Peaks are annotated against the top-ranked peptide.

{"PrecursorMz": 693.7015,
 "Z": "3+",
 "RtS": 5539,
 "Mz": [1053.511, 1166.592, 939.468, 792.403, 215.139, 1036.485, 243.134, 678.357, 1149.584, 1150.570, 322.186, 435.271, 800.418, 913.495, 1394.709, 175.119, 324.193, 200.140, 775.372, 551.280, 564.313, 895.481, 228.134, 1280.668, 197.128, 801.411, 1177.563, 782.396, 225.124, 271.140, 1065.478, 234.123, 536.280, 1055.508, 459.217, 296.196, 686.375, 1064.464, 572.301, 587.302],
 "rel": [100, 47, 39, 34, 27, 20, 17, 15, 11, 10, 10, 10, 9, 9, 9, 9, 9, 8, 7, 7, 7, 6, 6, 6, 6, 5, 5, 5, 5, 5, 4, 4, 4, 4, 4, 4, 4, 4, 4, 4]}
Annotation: y1 (175.119), y2 (322.186), y3 (435.271), y4 (564.313), y5 (678.357), y6 (792.403), y7 (939.468), y8 (1053.511), y9 (1166.592), b2 (243.134), b6 (587.302), b7 (686.375), b8 (800.418), b9 (913.495), y6-NH3 (775.372), y8-NH3 (1036.485), b2-H2O (225.124), b3-H2O (324.193), b8-H2O (782.396), b9-H2O (895.481), a2 (215.139), int. NI-CO (200.140), int. NI (228.134), int. GVN (271.140)
Candidate peptides:
1) ELVSTGVNILNFNNEIFR, probability 99%
Modifications: none; Calculated monoisotopic mass: 2078.0797 Da; Matched intensity: 82%; Backbone bonds with an ion: 13 of 17; Protein: C3H1-type domain-containing protein (SMACR_07226, A0A8S8ZRD7); Protein positions: 257-274; Measured neutral mass: 2078.083 Da; Order not shown by the fragments: E1-L2, V3-G6

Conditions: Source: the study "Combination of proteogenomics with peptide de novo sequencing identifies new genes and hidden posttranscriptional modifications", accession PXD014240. Sampled organism(s): Sordaria macrospora. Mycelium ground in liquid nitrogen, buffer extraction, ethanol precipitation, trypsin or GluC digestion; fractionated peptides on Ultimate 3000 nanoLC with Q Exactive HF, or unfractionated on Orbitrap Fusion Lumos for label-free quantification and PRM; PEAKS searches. Recorded for this sample: strain: R19027 (wild type); genotype: wild type; genome: PRJNA391581; material: mycelium; time: 7 days; medium: BMM liquid medium; method: trypsin digestion, pH 8. Proteins were subjected to digestion with trypsin.